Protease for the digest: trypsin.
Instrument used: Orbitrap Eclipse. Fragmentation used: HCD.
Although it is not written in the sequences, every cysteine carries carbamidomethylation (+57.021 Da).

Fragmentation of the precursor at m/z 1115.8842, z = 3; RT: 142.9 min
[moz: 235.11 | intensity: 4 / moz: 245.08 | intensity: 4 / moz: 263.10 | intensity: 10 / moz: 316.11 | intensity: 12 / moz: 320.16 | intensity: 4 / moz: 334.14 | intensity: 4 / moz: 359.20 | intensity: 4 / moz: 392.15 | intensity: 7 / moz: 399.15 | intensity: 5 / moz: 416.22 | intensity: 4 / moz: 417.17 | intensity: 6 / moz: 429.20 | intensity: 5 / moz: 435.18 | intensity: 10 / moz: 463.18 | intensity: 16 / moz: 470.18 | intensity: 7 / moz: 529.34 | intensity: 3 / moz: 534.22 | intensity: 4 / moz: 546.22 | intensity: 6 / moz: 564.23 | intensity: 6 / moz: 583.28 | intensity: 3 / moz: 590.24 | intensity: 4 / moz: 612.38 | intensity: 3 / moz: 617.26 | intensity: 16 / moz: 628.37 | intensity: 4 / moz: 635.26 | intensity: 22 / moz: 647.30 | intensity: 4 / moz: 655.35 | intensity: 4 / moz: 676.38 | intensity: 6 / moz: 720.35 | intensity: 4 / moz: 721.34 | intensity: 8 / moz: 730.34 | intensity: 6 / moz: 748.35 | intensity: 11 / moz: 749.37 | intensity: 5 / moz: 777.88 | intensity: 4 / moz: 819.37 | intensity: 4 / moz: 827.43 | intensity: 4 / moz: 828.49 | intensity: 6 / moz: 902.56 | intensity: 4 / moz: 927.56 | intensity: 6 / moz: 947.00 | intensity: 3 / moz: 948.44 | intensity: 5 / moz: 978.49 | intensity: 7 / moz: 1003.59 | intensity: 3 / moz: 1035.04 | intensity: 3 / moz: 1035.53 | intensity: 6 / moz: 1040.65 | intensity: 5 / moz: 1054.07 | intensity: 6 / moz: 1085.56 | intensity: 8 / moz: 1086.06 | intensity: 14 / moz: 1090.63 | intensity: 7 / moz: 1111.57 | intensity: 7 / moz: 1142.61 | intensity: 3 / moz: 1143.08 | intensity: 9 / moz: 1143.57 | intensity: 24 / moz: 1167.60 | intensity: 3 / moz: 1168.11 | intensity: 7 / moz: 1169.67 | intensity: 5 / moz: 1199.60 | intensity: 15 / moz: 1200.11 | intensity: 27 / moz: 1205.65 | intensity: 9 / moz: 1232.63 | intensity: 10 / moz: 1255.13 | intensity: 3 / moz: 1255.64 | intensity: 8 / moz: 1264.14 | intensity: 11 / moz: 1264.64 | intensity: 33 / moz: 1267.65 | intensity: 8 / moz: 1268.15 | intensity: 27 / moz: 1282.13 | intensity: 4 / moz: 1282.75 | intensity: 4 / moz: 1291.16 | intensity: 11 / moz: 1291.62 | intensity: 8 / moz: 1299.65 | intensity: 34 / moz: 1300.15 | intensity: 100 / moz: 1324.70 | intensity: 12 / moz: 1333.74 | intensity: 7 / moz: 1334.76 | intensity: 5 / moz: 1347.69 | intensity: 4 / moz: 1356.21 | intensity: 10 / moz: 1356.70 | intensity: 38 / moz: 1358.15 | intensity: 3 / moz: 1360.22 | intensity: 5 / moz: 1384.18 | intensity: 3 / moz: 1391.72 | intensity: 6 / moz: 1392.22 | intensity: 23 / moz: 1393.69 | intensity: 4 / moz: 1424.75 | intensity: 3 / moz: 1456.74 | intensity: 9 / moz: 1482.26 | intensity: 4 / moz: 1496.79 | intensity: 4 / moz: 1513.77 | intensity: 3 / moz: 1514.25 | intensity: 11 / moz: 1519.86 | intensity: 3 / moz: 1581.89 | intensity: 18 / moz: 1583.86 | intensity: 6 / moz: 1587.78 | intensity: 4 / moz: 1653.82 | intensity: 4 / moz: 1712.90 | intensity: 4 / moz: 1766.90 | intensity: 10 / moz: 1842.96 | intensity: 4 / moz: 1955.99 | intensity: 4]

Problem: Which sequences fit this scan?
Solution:
1. TAFDEAIAELDTLNEESYKDSTLIM[Oxidation]QLLR (confidence 99%)

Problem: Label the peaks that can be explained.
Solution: y4 = 529.34; y5 = 676.38; y7 = 902.56; y8 = 1003.59; y9 = 1090.63; y10 = 1205.65; y11 = 1333.74; y12 = 1496.79; y13 = 1583.86; y14 = 1712.90; y16 = 1955.99; y16++ = 978.49; y17++ = 1035.04; y18++ = 1085.56; y19++ = 1143.08; y20++ = 1199.60; y21++ = 1264.14; y22++ = 1299.65; y23++ = 1356.21; y24++ = 1391.72; y26++ = 1513.77; b3 = 320.16; b4 = 435.18; b5 = 564.23; b6 = 635.26; b7 = 748.35; b8 = 819.37; b9 = 948.44; y5-CH4SO = 612.38; y21-H2O++ = 1255.13; y21-NH3++ = 1255.64; y22-CH4SO++ = 1267.65; y22-NH3++ = 1291.16; y23-NH3++ = 1347.69; b4-H2O = 417.17; b5-H2O = 546.22; b6-H2O = 617.26; b7-H2O = 730.34; internal DEA = 316.11; internal AFD = 334.14; internal FDE = 392.15; internal DEAI = 429.20; internal AFDE = 463.18; y17++ 13C = 1035.53; y18++ 13C = 1086.06; y20++ 13C = 1200.11; y21++ 13C = 1264.64; y22++ 13C = 1300.15

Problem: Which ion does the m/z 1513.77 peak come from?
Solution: The ion observed at m/z 1513.77 is y26++. It represents the last 26 residues (DEAIAELDTLNEESYKDSTLIMQLLR), charge 2+.

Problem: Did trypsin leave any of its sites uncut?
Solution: Missed after K19; count 1.

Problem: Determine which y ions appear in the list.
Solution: y4, y5, y7, y8, y9, y10, y11, y12, y13, y14, y16, y17, y18, y19, y20, y21, y22, y23, y24 and y26.

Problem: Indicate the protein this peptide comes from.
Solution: 14-3-3 protein beta/alpha (Ywhab, A0A8C2MRH7), residues 196 to 224; number of other genes with the same peptide: 1.